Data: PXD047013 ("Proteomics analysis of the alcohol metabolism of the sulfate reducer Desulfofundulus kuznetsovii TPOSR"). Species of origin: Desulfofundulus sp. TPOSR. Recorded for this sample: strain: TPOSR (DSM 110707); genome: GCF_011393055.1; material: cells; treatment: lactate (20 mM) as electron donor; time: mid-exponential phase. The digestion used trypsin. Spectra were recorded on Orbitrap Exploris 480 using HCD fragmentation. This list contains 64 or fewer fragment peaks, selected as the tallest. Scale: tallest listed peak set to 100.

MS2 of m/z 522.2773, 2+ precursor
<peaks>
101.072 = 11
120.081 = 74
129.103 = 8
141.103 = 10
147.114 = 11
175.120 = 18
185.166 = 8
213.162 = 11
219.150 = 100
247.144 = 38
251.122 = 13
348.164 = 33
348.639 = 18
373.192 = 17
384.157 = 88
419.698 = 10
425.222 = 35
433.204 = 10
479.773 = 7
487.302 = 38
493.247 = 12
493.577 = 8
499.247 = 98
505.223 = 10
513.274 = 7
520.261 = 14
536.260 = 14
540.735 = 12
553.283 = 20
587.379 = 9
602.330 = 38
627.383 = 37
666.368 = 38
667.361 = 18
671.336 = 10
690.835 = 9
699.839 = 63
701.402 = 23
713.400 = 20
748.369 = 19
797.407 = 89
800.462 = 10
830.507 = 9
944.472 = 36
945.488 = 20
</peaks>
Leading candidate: VFMLQFMK (confidence 99%)
Theoretical neutral mass: 1042.5344 Da
Precursor error: +5.4 ppm
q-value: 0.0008
Observed mass: 1042.540 Da
Order not shown by the fragments: F6-M7
Peak identities:
219.150,a2
797.407,y6
120.081,immonium F
666.368,y5
247.144,b2
944.472,y7
425.222,y3
553.283,y4
373.192,internal MLQ
520.261,internal FMLQ
536.260,y4-NH3
147.114,y1
101.072,immonium Q
129.103,y1-H2O
513.274,precursor-H2O++